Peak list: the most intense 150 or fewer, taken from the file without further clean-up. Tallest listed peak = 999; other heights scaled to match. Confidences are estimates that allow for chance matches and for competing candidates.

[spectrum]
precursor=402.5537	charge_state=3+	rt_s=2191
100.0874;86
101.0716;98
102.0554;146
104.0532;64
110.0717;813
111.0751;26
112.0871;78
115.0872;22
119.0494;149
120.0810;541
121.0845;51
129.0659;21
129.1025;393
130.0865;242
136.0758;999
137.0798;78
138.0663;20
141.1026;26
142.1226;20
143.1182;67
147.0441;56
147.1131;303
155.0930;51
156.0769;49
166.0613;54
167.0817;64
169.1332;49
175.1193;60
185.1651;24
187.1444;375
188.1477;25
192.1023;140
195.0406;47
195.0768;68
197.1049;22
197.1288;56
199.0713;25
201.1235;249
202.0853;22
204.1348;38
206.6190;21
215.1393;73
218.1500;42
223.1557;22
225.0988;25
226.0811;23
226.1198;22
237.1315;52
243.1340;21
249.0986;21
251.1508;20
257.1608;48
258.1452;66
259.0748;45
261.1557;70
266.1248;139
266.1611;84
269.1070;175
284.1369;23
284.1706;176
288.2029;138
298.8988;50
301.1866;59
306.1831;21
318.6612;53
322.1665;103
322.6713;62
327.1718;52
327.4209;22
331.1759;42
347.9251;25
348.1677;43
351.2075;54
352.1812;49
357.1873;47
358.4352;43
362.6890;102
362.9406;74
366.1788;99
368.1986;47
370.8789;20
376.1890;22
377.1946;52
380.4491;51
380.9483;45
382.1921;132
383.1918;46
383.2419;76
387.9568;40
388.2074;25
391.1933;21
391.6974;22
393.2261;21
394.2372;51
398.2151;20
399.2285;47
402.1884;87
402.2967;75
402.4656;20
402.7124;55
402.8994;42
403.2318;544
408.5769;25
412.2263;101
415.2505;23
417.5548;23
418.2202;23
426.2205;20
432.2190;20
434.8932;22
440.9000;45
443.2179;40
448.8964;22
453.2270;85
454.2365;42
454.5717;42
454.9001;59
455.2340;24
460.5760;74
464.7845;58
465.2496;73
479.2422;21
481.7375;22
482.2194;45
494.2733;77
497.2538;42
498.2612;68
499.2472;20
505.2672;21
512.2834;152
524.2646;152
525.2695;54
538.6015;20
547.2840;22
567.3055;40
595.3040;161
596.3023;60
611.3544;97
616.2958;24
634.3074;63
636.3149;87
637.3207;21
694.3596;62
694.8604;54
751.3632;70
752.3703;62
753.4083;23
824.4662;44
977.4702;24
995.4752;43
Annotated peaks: y1+ at 147.11; y2+ at 284.17; y3+ at 383.24; y4+ at 512.28; y5+ at 611.35; y5++ at 306.18; y8+ at 824.47; b2+ at 269.11; b3+ at 382.19; b4+ at 453.23; b5+ at 524.26; b6+ at 595.30; b7+ at 694.36; y1-H2O+ at 129.10; y1-NH3+ at 130.09; y2-H2O+ at 266.16; y4-H2O+ at 494.27; a6+ at 567.31; int. EVH-H2O at 348.17; int. EVH at 366.18; int. HIAA at 393.23; int. VEVH at 465.25; E immonium at 102.06; M immonium at 104.05; H immonium at 110.07; H immonium isotope at 111.08; b3+ isotope at 383.19; b5+ isotope at 525.27; b6+ isotope at 596.30
Peptide call: MHIAAAVEVHK
ID confidence: confident, 99%
Elemental formula: C53H88N16O14S
Monoisotopic mass: 1204.6387 Da
Bond coverage: 9 of 10
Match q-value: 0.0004
From protein: Fumarate hydratase, mitochondrial (Fh, P97807)
Residues: 192-202
Species: Mus musculus
Precursor neutral mass: 1204.639 Da
Residues the ladder does not order: M1-H2

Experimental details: Organism(s): Mus musculus. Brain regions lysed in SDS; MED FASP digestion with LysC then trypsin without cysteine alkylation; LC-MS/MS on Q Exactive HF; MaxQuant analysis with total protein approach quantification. Recorded for this sample: strain: C57BL/10J; extract: SDS lysate, MED FASP LysC and trypsin digest. Digest: trypsin. MS instrument: Q Exactive HF | fragmentation: HCD.